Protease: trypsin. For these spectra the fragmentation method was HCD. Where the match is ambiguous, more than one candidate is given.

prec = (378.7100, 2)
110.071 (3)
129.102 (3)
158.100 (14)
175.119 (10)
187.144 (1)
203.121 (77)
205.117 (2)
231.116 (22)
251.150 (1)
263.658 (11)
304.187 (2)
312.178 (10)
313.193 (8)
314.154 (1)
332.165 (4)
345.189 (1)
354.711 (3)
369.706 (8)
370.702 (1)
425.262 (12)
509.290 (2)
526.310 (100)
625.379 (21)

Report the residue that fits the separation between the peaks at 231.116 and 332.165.
A gap of 101.049 fits threonine (T), residue mass 101.048.

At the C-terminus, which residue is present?
Arginine (R).

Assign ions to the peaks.
y1 +R at 175.119, y2 +H at 312.178, y3 +L at 425.262, y4 +T at 526.310, y4++ at 263.658, y5 +V at 625.379, y5++ at 313.193, b2 +MV at 231.116, b3 +T at 332.165, y5-H2O++ at 304.187, b3-H2O at 314.154, a2 at 203.121, p-H2O++ at 369.706, internal LH at 251.150, imm H at 110.071

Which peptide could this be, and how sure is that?
MVTLHR, very likely

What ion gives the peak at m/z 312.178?
m/z 312.178 is identified as y2, representing the last 2 residues (HR), charge 1+.